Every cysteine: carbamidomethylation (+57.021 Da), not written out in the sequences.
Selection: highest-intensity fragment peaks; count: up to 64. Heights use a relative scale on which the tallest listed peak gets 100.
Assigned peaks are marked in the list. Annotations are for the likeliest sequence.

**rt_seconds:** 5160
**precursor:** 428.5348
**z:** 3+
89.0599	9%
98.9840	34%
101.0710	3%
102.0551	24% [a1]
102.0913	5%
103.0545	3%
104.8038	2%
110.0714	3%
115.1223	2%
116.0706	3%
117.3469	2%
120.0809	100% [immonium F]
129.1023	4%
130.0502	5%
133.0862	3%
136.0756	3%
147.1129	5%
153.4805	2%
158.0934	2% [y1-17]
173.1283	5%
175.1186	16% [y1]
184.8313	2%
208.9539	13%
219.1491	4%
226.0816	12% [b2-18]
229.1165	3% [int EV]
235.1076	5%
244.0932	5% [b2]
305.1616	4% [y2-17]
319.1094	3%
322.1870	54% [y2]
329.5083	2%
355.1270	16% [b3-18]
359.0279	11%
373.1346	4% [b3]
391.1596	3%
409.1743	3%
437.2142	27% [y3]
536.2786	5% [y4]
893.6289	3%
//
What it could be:
1) ENEVEFVDFR	firm, 99%
Modifications: none | Chemical formula: C57H82N14O20 | Matched intensity: 66% | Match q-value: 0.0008 | Protein: Glutamine synthetase (glnA, P94845) | Observed mass: 1282.583 Da | Stretches of unproven order: E1-N2, V4-F6

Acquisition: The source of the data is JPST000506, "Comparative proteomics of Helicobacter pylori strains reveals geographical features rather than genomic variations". Recorded for this sample: organism: Helicobacter pylori. Enzyme: trypsin.